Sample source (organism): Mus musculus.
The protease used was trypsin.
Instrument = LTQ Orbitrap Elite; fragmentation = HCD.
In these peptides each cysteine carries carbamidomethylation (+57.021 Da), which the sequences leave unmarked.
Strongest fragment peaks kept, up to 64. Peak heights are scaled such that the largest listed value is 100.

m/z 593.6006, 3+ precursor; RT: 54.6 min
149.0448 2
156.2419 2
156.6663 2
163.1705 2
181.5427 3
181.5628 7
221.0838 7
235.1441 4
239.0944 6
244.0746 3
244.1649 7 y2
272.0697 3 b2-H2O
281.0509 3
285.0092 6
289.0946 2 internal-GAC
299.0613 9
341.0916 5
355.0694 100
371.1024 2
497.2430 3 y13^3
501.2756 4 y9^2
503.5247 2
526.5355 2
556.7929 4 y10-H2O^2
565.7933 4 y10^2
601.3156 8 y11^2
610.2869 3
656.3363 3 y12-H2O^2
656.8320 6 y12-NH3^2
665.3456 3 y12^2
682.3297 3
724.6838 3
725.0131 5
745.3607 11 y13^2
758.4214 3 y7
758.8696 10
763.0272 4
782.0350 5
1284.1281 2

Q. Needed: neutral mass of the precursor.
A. The neutral mass is 1777.780 Da, from (m/z − 1.00728) × 3.

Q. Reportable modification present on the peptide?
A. No, none to report.

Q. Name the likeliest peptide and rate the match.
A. ECCQAEDKGACLLPK
Chance of being right: 99%